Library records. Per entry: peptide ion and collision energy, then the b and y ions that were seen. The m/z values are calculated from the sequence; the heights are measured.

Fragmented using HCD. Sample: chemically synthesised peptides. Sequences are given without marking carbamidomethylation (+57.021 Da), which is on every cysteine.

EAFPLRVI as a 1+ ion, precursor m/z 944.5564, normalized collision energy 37
201.087 99 b2
231.170 18 y2
348.155 47 b3
387.271 35 y3
445.208 28 b4
597.408 68 y5
714.393 90 b6
813.462 45 b7
815.514 100 y7

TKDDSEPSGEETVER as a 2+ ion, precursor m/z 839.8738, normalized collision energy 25
175.119 8 y1
230.150 17 b2
304.162 4 y2
345.177 8 b3
403.230 2 y3
460.204 17 b4
504.278 4 y4
547.236 4 b5
633.320 5 y5
676.278 48 b6
773.331 2 b7
789.350 4 y14^2
819.384 6 y7
860.363 2 b8
906.416 4 y8
1003.469 100 y9
1046.427 4 b10
1132.512 10 y10
1175.470 4 b11
1219.544 14 y11
1334.571 10 y12
1375.586 3 b13
1449.598 32 y13
1504.629 4 b14

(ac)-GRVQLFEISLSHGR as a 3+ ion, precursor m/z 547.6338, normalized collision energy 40
175.119 27 y1
185.103 8 y3^2
228.619 9 y4^2
232.140 16 y2
242.137 8 b4^2
256.140 9 b2
285.161 4 y5^2
298.679 3 b5^2
328.677 7 y6^2
355.209 13 b3
369.199 20 y3
385.219 3 y7^2
456.231 69 y4
483.267 67 b4
569.315 32 y5
596.352 89 b5
656.347 100 y6
743.420 43 b6
769.432 34 y7
771.431 2 y13^2
872.462 76 b7
898.474 18 y8
985.547 4 b8
1045.542 6 y9
1072.579 5 b9

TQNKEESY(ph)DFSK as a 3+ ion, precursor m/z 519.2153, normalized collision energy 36
147.113 79 y1
230.114 51 b2
234.145 100 y2
301.151 4 b5^2
381.213 100 y3
413.655 12 y6^2
496.240 49 y4
601.294 10 b5
606.745 37 y9^2
663.766 31 y10^2
739.270 53 y5
826.302 94 y6
955.344 35 y7
1084.387 51 y8
1212.482 6 y9

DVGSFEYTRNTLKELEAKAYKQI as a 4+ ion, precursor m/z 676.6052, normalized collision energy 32
132.102 5 y1
215.103 75 b2
260.160 25 y2
272.124 20 b3
359.156 5 b4
388.255 15 y3
411.248 5 y7^2
551.319 5 y4
622.356 10 y5
660.880 5 y11^2
690.385 10 y17^3
733.399 10 y18^3
750.451 5 y6
782.422 15 y19^3
811.432 15 y20^3
815.420 5 b21^3
821.488 10 y7
830.439 100 y21^3
950.531 10 y8

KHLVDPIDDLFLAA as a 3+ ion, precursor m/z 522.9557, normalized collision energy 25
161.092 41 y2
274.176 4 y3
297.174 2 b5^2
402.242 2 b7^2
517.269 7 b9^2
573.811 36 b10^2
593.341 3 b5
647.346 100 b11^2
690.393 4 b6
703.888 61 b12^2
739.406 14 b13^2
1033.531 1 b9
1146.615 4 b10
1293.684 1 b11

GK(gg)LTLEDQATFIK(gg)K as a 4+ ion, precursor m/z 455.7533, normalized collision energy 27
147.113 29 y1
257.653 12 b4^2
300.167 34 b2
314.195 5 b5^2
325.205 5 y4^2
375.729 9 y5^2
389.251 74 y2
413.251 49 b3
436.230 9 b7^2
475.277 6 y7^2
500.259 10 b8^2
502.335 81 y3
514.298 43 b4
532.790 8 y8^2
597.312 19 y9^2
627.382 35 b5
649.403 100 y4
653.854 17 y10^2
704.378 6 y11^2
750.451 88 y5
756.425 13 b6
821.488 57 y6
949.547 8 y7
999.511 6 b8
1064.573 15 y8
1193.616 7 y9

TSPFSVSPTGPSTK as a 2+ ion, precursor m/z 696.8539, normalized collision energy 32
147.113 3 y1
189.087 9 b2
248.160 4 y2
286.140 2 b3
335.193 2 y3
344.187 1 y7^2
432.245 15 y4
433.208 2 b4
489.267 19 y5
520.240 1 b5
554.288 2 y11^2
590.314 8 y6
602.814 58 y12^2
619.309 1 b6
646.330 3 y13^2
687.367 74 y7
774.399 100 y8
873.468 31 y9
960.500 92 y10
1107.568 29 y11
1204.621 15 y12

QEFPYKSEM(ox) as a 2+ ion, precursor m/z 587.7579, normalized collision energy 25
166.053 15 y1
258.108 30 b2
295.096 2 y2
382.128 6 y3
385.673 70 y6^2
405.177 17 b3
459.207 21 y7^2
510.223 12 y4
673.286 15 y5
770.339 100 y6
917.407 44 y7
1009.463 3 b8
1046.450 3 y8

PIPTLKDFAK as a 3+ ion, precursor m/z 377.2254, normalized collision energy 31
147.113 44 y1
211.144 46 b2
218.150 15 y2
304.674 3 y5^2
361.216 3 y6^2
365.218 32 y3
409.245 6 b4
411.740 16 y7^2
460.266 100 y8^2
480.245 42 y4
516.808 6 y9^2
608.340 35 y5
721.424 45 y6
822.472 52 y7
919.525 6 y8

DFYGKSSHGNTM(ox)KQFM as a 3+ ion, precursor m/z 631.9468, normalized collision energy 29
150.058 35 y1
263.103 63 b2
297.127 43 y2
425.185 4 y3
426.166 8 b3
461.706 21 b8^2
483.187 13 b4
490.217 14 b9^2
547.239 7 b10^2
553.280 7 y4
555.247 9 y9^2
597.762 7 b11^2
611.282 29 b5
642.279 14 y11^2
671.280 9 b12^2
700.316 4 y5
706.326 9 y12^2
734.837 97 y13^2
735.328 88 b13^2
799.357 27 b14^2
801.363 8 y6
816.369 100 y14^2
872.891 11 b15^2
922.405 7 b8
972.428 14 y8

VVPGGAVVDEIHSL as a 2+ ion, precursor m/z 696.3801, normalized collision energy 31
110.071 8 imm H
132.102 3 y1
199.144 8 b2
219.134 3 y2
353.218 1 b4
356.193 15 y3
469.277 4 y4
481.277 7 b6
597.312 100 y12^2
598.320 4 y5
679.414 4 b8
713.346 11 y6
812.415 17 y7
911.483 8 y8
982.520 2 y9
1039.542 6 y10
1096.563 11 y11
1193.616 14 y12

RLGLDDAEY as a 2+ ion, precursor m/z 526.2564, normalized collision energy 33
182.081 79 y1
270.192 2 b2
311.124 2 y2
327.214 2 b3
335.680 2 b6^2
440.298 8 b4
555.325 21 b5
670.352 100 b6
741.389 63 b7
870.432 92 b8